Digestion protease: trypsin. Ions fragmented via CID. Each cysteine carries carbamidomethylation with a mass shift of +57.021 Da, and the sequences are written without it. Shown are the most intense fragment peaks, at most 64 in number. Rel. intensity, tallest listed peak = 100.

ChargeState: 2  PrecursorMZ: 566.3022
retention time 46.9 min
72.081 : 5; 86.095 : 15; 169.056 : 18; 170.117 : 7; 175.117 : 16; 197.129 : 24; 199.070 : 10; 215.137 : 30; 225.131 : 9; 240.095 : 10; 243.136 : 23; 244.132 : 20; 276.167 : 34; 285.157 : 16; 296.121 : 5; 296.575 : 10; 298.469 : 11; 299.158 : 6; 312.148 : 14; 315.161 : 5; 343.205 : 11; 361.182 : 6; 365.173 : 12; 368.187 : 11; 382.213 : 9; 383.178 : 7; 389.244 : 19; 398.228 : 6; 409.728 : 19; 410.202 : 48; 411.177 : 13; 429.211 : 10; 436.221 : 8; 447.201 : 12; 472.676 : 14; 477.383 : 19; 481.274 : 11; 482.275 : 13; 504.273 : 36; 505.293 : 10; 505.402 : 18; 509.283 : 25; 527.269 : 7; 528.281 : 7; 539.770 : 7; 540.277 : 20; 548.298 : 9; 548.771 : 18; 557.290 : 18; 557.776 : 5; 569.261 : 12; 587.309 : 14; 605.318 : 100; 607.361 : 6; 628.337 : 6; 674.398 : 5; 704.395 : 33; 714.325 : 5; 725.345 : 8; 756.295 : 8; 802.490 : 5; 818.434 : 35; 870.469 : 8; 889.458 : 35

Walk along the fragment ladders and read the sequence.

Precursor record: m/z 566.3022 | charge 2+ | neutral mass 1130.590 Da.

Reading the y ions from the C-terminus, with water plus a proton (19.018) as the start:
y1 175.117: +156.099 = R
y2 276.167: +101.050 = T
y3 389.244: +113.077 = L/I
y4 504.273: +115.029 = D
y5 605.318: +101.045 = T
y6 704.395: +99.077 = V
y7 818.434: +114.039 = N
y8 889.458: +71.024 = A
The whole peptide (MH+) lies 242.14 above the last y ion, matching perhaps E + L/I, or K + N (order unknown)

b series read N-terminus first; origin at a proton (1.007):
b2 243.136: +242.129 = perhaps E + L/I, or K + N (order unknown)
b? 628.337: +385.201 = a gap, left open

Partial sequence: [gap 242.129]ANVTDLTR. Read L as L or I.

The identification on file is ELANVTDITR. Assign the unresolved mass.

242.129 = EL (calculated 242.127)
The peptide's calculated mass is 1130.593 Da.

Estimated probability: 99%
Marked peaks: 175.117 is y1, 276.167 is y2, 389.244 is y3, 504.273 is y4, 605.318 is y5, 704.395 is y6, 818.434 is y7, 409.728 is y7²⁺, 889.458 is y8, 243.136 is b2, 628.337 is b6, 587.309 is y5-H2O, 410.202 is b4-H2O, 725.345 is b7-H2O, 215.137 is a2, 557.290 is prec-H2O²⁺, 285.157 is internal-ANV, 72.081 is V immonium, 86.095 is L/I immonium